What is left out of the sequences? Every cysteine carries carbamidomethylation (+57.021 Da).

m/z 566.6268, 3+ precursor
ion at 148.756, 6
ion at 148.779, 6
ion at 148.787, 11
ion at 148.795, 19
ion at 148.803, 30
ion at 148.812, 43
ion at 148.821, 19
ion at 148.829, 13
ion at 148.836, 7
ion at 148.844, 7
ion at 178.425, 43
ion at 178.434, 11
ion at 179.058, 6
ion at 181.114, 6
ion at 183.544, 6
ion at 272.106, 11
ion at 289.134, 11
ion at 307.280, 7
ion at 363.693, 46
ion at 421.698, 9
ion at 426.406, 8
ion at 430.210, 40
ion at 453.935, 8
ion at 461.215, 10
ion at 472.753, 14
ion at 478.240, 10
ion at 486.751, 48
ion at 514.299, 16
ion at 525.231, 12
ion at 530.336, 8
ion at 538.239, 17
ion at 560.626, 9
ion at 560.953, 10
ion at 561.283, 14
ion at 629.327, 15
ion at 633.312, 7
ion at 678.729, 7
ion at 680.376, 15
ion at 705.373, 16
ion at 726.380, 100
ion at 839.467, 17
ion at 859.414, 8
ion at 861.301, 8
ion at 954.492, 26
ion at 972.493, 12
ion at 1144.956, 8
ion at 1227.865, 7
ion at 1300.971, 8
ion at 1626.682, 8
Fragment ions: 272.106 b2-NH3, 289.134 b2, 363.693 y6++, 421.698 b7-NH3++, 430.210 b7++, 478.240 b8-NH3++, 486.751 b8++, 514.299 y4, 560.626 precursor-H2O+++, 560.953 precursor-NH3+++, 561.283 precursor-NH3+++ 13C, 629.327 y5, 705.373 y12++, 726.380 y6, 839.467 y7, 859.414 b7, 954.492 y8, 972.493 b8
Peptide matches: {"CKVNNKDLPS(fo)PIER": "40%"}

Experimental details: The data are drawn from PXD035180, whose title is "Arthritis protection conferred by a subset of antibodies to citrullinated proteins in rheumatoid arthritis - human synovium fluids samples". Sample: Homo sapiens. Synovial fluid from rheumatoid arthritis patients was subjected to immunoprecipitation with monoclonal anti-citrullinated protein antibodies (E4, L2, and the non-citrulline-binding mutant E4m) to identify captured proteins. Experimental condition: material: synovial fluid, immunoprecipitated; clinical group: rheumatoid arthritis. Proteolytic enzyme: trypsin. Setup: Orbitrap Fusion Lumos, HCD.